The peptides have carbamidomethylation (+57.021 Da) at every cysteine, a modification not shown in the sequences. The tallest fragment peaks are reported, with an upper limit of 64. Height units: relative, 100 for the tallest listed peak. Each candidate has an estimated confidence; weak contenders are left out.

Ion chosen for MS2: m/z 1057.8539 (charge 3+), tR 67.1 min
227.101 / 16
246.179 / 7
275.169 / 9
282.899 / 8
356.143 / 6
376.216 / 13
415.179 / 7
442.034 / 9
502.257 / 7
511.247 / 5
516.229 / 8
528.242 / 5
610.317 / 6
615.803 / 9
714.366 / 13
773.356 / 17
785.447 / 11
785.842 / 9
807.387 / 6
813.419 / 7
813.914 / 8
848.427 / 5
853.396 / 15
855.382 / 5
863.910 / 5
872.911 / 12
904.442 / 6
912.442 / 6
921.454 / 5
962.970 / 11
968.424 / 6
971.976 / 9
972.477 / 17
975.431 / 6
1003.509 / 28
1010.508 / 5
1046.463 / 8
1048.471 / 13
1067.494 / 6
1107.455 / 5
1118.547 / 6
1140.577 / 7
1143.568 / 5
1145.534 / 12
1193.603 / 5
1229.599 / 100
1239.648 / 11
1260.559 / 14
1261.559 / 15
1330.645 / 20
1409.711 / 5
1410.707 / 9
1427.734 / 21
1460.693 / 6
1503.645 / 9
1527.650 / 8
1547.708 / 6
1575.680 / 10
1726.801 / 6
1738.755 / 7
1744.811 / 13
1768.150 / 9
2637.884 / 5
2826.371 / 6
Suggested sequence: KKPTTQTPEEVTSPTSETPEPVAMETEVK
Reliability: fairly confident
Mods: none | Formula: C135H223N33O52S | Error: -4.5 ppm | Cleavages seen: 11 of 28 | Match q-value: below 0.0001 | From protein: Eukaryotic translation initiation factor 5B (eif5b, A0A671UB71) | Position in protein: 282-310 | Organism: Sparus aurata | Precursor neutral mass: 3170.540 Da
Labelled peaks: internal-PE (227.101), y2 (246.179), internal-PEE (356.143), internal-PTSE (415.179), y9++ (502.257), internal-PTSET (516.229), internal-PVAME (528.242), b13++ (714.366), b7 (785.447), y7 (807.387), b15++ (813.419), b15++ M+1 (813.914), b16-NH3++ (848.427), y16-H2O++ (863.910), y16++ (872.911), b17-H2O++ (912.442), b17++ (921.454), b18-H2O++ (962.970), b18++ (971.976), b18++ M+1 (972.477), y9 (1003.509), b10 (1140.577), y21++ (1145.534), y11 (1229.599), b11 (1239.648), y12 (1330.645), b13-H2O (1409.711), b13-NH3 (1410.707), b13 (1427.734), y16-H2O (1726.801), y16 (1744.811)

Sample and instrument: The sample was taken from Sparus aurata. The protease here was trypsin. Instrument: Q Exactive.